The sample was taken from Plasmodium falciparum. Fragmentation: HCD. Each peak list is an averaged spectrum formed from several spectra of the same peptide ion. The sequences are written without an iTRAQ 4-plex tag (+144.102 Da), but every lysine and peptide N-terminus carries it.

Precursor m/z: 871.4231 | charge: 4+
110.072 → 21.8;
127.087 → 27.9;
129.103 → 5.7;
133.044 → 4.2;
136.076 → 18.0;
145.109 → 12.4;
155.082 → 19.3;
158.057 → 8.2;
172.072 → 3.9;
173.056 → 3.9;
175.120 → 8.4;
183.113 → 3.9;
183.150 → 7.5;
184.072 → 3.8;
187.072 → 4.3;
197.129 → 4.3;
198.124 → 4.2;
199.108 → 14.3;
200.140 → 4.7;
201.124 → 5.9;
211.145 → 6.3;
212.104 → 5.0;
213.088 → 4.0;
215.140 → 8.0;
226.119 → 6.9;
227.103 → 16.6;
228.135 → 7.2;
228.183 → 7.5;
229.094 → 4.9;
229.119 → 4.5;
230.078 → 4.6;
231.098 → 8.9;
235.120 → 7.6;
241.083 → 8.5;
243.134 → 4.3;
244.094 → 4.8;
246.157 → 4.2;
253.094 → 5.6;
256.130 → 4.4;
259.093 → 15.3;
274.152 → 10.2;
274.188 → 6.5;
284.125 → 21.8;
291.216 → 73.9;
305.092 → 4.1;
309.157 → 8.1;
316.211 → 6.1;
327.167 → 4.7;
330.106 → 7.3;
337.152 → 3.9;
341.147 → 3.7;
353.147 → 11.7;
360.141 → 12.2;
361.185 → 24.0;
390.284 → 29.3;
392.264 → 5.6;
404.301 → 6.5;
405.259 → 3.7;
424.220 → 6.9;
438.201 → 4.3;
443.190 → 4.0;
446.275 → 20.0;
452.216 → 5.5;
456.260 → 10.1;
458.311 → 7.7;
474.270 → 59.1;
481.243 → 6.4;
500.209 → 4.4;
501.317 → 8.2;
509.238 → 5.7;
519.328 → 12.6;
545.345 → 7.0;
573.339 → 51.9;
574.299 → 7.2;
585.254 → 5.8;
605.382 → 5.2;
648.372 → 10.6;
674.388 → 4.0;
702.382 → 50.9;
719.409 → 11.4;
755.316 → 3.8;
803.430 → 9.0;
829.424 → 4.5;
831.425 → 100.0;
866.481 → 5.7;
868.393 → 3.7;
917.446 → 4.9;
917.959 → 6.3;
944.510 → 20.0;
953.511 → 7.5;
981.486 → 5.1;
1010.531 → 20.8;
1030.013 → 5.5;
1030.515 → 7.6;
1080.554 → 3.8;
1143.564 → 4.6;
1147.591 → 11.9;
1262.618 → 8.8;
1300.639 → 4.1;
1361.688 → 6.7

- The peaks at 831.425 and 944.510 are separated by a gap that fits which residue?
  The gap equals 113.085 and corresponds to leucine or isoleucine (L/I), which has a residue mass of 113.084.

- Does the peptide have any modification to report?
  Yes, specifically phosphorylation on S13.

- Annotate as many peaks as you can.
    291.216 y1
  390.284 y2
  519.328 y3
  648.372 y4
  719.409 y5
  866.481 y6
  953.511 y7
  1010.531 y8
  1147.591 y9
  574.299 y9++
  1262.618 y10
  1361.688 y11
  274.152 b1
  361.185 b2
  474.270 b3
  573.339 b4
  702.382 b5
  831.425 b6
  944.510 b7
  274.188 y1-NH3
  501.317 y3-H2O
  1030.013 y18-H3PO4++
  456.260 b3-H2O
  246.157 a1
  446.275 a3
  545.345 a4
  674.388 a5
  803.430 a6
  127.087 int GP-CO
  155.082 int GP
  183.113 int SI-H2O
  187.072 int EG
  199.108 int PE-CO
  201.124 int SI
  213.088 int TE-H2O
  215.140 int EI-CO
  227.103 int PE
  229.119 int VE
  231.098 int TE
  241.083 int EE-H2O
  243.134 int EI
  253.094 int DH
  259.093 int EE
  284.125 int GPE
  341.147 int GPEG
  360.141 int TEE
  110.072 Imm-H
  145.109 tag ion
  1030.515 y18-H3PO4++ M+1

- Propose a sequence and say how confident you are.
  ESIVEEIVGPEGS(ph)VTEEIVDHGSFAEEVK
How sure: probable
Competing matches: ESIVEEIVGPEGSVT(ph)EEIVDHGSFAEEVK (unlikely)

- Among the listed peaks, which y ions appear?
  y1, y2, y3, y4, y5, y6, y7, y8, y9, y10 and y11.

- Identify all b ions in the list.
  b1, b2, b3, b4, b5, b6 and b7.

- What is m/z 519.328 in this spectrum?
  The ion observed at m/z 519.328 is y3. It represents the last 3 residues (EVK), charge 1+.